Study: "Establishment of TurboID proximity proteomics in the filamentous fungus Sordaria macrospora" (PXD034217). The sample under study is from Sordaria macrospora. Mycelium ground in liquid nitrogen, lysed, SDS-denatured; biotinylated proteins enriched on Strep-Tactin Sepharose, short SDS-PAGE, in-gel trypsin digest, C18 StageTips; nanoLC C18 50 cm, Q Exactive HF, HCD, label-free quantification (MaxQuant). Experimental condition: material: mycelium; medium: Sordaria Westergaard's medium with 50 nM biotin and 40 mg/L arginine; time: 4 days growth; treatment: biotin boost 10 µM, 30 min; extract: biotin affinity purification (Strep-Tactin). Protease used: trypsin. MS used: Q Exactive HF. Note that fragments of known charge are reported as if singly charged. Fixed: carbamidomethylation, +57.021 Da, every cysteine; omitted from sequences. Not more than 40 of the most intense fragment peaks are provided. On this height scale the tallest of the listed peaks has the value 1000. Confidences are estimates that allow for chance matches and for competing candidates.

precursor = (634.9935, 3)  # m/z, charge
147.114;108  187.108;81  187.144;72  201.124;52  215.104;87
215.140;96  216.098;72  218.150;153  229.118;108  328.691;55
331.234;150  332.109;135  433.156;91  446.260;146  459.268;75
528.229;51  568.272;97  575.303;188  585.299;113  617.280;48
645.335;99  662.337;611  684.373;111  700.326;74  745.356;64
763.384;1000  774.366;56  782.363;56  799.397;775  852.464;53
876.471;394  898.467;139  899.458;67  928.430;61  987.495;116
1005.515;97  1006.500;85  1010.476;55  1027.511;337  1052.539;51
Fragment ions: 763.384 (y7); 799.397 (b7); 662.337 (y6); 876.471 (y8); 1027.511 (b9); 575.303 (y5); 218.150 (y2); 331.234 (y3); 446.260 (y4); 898.467 (b8); 332.109 (internal SED); 987.495 (y9-H2O); 585.299 (b5); 684.373 (b6); 147.114 (y1); 229.118 (internal VE); 1005.515 (y9); 568.272 (b5-NH3); 215.140 (internal LT); 433.156 (internal TSED); 215.104 (internal VD); 187.108 (internal VD-CO); 187.144 (internal LT-CO); 782.363 (b7-NH3); 1010.476 (b9-NH3); 201.124 (y2-NH3)
Match: VKENNVDVELTSEDLAK
Estimated confidence: 99%
Modifications: none | Formula: C80H135N21O32 | Theoretical neutral mass: 1901.9582 Da | Matched intensity: 86% | Bonds covered: 12 of 16 | Residues the ladder does not order: V1-N5